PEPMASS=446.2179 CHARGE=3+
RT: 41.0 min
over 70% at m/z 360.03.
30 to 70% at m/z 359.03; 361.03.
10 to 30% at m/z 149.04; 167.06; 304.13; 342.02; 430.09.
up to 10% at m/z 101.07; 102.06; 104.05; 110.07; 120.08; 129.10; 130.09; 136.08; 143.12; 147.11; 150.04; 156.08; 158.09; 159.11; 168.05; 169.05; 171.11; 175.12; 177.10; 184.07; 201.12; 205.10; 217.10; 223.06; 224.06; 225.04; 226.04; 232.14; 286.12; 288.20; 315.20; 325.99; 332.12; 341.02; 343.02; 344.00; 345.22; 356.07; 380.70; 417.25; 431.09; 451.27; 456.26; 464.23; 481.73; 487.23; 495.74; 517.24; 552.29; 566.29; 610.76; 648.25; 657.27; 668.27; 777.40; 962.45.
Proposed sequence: GFVASN[+0.9840]SKDDPAK [70%]
Labelled peaks: {"120.08": "F immonium", "177.10": "a2+", "315.20": "y3+", "129.10": "y1-H2O+", "147.11": "y1+", "517.24": "y10++", "481.73": "y9++", "201.12": "y2-NH3+", "205.10": "b2+", "130.09": "y1-NH3+", "380.70": "y7++", "962.45": "y9+"}

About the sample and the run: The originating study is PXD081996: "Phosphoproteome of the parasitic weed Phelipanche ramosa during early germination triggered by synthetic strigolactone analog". Digestion of the proteins employed trypsin. Fragmentation by HCD; spectra measured on Orbitrap Exploris 240.